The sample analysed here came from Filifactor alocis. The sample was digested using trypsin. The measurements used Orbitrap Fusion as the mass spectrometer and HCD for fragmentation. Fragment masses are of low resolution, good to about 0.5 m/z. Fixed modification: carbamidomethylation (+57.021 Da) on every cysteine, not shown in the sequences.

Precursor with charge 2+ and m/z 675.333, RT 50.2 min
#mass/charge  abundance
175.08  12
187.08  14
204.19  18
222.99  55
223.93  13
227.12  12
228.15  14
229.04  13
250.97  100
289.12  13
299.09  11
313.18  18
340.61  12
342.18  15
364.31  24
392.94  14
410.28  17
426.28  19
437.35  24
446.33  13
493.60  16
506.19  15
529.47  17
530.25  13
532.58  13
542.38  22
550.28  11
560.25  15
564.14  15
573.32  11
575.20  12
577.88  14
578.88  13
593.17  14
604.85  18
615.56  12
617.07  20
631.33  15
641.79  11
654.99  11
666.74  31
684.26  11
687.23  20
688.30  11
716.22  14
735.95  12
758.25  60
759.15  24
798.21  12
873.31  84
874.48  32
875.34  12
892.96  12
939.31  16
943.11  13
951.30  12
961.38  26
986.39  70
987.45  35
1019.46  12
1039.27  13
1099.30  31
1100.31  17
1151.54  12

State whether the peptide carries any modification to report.
Negative.

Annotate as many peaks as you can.
y1 (175.08), a2 (222.99), b2 (250.97), y2 (289.12), y3 (426.28), y7++ (437.35), y9++ (550.28), y4 (573.32), y5 (687.23), y5 13C (688.30), y6 (758.25), y6 13C (759.15), y7 (873.31), y7 13C (874.48), y8 (986.39), y8 13C (987.45), y9 (1099.30), y9 13C (1100.31)

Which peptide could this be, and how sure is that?
SYIIDANFHNR
Confidence in the match: 0.99
Could also be: none

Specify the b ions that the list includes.
b2.

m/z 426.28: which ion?
The ion at m/z 426.28 is y3, corresponding to the last 3 residues (HNR), charge 1+.

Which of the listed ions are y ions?
y1, y2, y3, y4, y5, y6, y7, y8 and y9.

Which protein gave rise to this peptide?
DUF4259 domain-containing protein (HMPREF0389_01019, D6GQP4), residues 183 to 193.